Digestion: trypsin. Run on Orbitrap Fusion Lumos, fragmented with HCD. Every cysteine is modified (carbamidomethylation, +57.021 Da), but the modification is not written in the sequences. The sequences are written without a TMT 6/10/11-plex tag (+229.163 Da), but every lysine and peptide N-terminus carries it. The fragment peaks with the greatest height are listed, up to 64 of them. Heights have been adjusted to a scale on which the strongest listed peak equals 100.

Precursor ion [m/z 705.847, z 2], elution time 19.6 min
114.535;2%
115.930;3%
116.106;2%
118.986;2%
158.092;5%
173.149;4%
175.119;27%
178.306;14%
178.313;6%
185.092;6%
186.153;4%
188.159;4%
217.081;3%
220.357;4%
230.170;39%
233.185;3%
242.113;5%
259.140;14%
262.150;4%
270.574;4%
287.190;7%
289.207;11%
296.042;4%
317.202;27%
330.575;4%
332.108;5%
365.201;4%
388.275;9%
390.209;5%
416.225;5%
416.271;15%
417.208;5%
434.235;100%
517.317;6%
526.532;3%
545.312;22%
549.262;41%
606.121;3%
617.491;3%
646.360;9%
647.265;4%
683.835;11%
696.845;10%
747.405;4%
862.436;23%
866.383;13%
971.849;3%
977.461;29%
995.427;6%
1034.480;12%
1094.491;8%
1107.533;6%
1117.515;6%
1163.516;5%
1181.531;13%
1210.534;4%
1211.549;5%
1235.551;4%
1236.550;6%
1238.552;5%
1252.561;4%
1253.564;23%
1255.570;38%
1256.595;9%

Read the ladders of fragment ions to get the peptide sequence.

Precursor record: m/z 705.847 | charge 2+ | neutral mass 1409.679 Da.

y ions in order from the C-terminus, measured from water plus a proton (19.018):
y1 175.119: +156.101 = R
y 434.235: +259.116 = possibly C(+57.02) + V, or M + Q (order not shown)
y 549.262: +115.027 = D
y 866.383: +317.121 = possibly M + W (order not shown)
y 995.427: +129.044 = E
y 1094.491: +99.064 = V
From: last y ion; to: whole peptide (MH+); difference: 316.20 = S with the terminal +229.16

With a proton (1.007) as the starting point, the b ladder from the N-terminus reads:
b1 317.202: +316.195 = S with the terminal +229.16
b2 416.271: +99.069 = V
b3 545.312: +129.041 = E
b4 646.360: +101.048 = T
b5 747.405: +101.045 = T
b6 862.436: +115.031 = D
b7 977.461: +115.025 = D
b8 1034.480: +57.019 = G
Remainder from the last b ion to MH+ minus water: 358.20 = an open gap

Given the precursor mass, the b ion at 1034.480 and the y ion at 175.119 break bonds that are 202.09 apart: possibly A + M, or T + T (order not shown)

Result: SVETTDDG[gap 202.09]R, incomplete where a mass is shown.

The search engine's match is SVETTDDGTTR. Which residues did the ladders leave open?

202.09 = TT (calculated 202.095)
Peptide mass: 1409.684 Da (calculated).

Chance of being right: 99%
Assignments:
158.092 y1-NH3
175.119 y1
217.081 TD internal
230.170 whole tag
259.140 y2-NH3
289.207 a1
317.202 b1
332.108 TDD internal
388.275 a2
416.225 y4-H2O
416.271 b2
417.208 y4-NH3
434.235 y4
517.317 a3
545.312 b3
549.262 y5
646.360 b4
647.265 y6-NH3
696.845 parent-H2O++
747.405 b5
862.436 b6
866.383 y8
977.461 b7
995.427 y9
1034.480 b8
1094.491 y10
1117.515 b9-H2O